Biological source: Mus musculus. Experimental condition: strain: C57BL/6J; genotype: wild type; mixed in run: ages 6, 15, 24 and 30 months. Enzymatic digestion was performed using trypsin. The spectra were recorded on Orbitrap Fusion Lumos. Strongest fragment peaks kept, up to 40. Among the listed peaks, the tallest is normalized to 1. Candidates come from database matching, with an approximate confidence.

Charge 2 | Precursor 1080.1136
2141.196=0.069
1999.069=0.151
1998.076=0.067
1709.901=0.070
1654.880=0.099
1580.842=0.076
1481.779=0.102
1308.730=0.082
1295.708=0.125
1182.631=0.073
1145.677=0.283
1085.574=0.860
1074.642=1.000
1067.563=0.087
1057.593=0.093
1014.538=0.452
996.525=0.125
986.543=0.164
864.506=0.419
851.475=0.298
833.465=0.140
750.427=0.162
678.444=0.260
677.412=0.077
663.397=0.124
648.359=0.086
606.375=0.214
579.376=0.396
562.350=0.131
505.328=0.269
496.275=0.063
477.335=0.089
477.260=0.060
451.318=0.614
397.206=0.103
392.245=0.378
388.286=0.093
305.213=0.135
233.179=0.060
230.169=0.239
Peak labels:
305.213 cleaved tag
392.245 b1
397.206 PIGE internal
451.318 y1
477.335 a2
496.275 PIGEV internal
505.328 b2
562.350 y2-NH3
579.376 y2
606.375 b3
663.397 b4
678.444 y3
750.427 b5
833.465 b6-H2O
851.475 b6
864.506 y5
986.543 a7
996.525 b7-H2O
1014.538 b7
1067.563 b8-H2O
1074.642 y7
1085.574 b8
1145.677 y8
1182.631 b9
1295.708 b10
1481.779 b12
1580.842 b13
1654.880 y13
Putative peptide: (+304.21)-SITGSTYAPIGEVQK(+304.21) 99%
Formula: C84[13C]14H161N19[15N]4O30; Precursor error: -0.2 ppm; Intensity explained: 86%; Bond coverage: 13 of 14; Protein's organism: Mus musculus; Specificity: one end was not made by the enzyme; Residues whose order the peaks leave open: G11-E12